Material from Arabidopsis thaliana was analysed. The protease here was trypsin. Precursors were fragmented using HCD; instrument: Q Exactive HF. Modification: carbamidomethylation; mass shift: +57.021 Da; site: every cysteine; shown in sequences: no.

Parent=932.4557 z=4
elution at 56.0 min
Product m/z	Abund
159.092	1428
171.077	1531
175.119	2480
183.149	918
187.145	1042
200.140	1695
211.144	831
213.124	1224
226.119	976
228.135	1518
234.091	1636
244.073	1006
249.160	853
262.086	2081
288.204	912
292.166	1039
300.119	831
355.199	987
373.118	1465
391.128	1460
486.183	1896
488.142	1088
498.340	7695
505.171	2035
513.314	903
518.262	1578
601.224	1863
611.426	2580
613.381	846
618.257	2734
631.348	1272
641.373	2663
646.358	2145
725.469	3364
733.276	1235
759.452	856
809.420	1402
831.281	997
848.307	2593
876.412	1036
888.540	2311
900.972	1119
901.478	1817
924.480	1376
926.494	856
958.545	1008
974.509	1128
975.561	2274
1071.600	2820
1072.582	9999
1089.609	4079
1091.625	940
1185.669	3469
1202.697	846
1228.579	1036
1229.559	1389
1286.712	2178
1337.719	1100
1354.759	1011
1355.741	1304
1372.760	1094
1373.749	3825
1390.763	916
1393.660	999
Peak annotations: no ion series assigned
Likeliest peptide: no peptide assigned
Observed mass: 3725.794 Da